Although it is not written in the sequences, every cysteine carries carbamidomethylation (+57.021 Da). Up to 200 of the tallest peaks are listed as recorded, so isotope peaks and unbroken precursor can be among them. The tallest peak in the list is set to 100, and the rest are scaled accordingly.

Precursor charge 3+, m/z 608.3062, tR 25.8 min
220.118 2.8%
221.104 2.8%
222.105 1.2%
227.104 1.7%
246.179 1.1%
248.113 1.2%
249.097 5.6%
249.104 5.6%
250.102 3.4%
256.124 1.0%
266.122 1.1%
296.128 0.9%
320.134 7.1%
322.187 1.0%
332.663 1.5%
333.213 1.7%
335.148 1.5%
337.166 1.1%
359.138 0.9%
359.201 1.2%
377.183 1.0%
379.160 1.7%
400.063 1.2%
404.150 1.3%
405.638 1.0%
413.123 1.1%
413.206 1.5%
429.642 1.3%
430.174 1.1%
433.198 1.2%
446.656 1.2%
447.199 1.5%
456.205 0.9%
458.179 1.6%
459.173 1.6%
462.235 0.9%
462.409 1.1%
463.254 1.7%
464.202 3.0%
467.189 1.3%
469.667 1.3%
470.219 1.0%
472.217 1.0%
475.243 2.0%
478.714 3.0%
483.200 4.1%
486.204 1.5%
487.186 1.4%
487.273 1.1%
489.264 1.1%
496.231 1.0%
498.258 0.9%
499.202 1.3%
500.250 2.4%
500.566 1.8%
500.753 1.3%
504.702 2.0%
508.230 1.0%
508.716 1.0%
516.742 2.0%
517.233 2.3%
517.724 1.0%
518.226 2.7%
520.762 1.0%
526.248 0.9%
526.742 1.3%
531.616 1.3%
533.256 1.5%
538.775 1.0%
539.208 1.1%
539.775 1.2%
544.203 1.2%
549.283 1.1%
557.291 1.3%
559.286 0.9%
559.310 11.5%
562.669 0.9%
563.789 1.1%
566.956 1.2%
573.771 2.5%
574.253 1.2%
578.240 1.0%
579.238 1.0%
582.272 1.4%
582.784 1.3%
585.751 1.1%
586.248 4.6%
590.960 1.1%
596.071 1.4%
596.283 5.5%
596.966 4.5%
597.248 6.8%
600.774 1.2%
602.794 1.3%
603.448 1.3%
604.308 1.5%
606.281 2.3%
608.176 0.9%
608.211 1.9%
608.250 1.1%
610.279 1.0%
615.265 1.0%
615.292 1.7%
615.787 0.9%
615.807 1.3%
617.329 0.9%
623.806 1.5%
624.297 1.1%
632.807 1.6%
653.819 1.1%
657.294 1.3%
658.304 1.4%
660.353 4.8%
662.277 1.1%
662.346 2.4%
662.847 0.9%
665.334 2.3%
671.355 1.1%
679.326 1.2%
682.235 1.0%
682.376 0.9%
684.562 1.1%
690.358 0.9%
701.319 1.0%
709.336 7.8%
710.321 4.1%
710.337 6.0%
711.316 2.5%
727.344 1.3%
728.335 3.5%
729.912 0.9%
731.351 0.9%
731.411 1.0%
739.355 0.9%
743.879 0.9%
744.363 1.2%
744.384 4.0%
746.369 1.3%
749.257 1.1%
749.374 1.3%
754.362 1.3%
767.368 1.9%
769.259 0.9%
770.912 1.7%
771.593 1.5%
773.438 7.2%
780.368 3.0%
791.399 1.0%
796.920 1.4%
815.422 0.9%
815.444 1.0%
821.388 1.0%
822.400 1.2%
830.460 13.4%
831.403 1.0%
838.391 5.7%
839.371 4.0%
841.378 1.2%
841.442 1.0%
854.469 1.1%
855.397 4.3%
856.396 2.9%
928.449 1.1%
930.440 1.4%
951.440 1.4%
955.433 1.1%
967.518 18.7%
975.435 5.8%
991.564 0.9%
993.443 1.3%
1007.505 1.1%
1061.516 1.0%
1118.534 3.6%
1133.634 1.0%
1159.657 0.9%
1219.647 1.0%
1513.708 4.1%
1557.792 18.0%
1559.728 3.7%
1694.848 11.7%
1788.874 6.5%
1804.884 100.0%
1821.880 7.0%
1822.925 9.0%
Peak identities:
246.179	y_2
333.213	y_3
559.310	y_5
660.353	y_6
773.438	y_7
830.460	y_8
967.518	y_9
662.346	y_12(2+)
743.879	y_13(2+)
1557.792	y_14
1694.848	y_15
266.122	b_2
337.166	b_3
727.344	b_6
993.443	b_8
632.807	b_11(2+)
539.775	y_10-18(2+)
248.113	b_2-18
249.097	b_2-17
320.134	b_3-17
483.200	b_4-17
597.248	b_5-17
709.336	b_6-18
710.321	b_6-17
838.391	b_7-18
839.371	b_7-17
975.435	b_8-18
517.233	b_9-17(2+)
573.771	b_10-17(2+)
623.806	b_11-18(2+)
624.297	b_11-17(2+)
1559.728	b_14-18
780.368	b_14-18(2+)
462.235	int AYNL
662.847	y_12(2+)+i
710.337	b_6-18+i
Rank 1: QHAYNLEHGITPESVK
Assignment confidence: high
Precursor error: -2.3 ppm
Share of listed intensity explained: 34%
Cleavages seen: 12 of 15
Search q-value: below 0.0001
Protein: UvrABC system protein B (uvrB, A0A0H3CCA9)
Protein's organism: Caulobacter vibrioides

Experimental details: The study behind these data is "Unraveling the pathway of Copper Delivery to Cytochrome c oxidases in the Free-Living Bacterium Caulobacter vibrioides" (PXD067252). Sample from Caulobacter vibrioides NA1000. Sample details: strain: NA1000; material: whole cells. The digest was prepared with trypsin. Spectra were acquired on timsTOF Pro.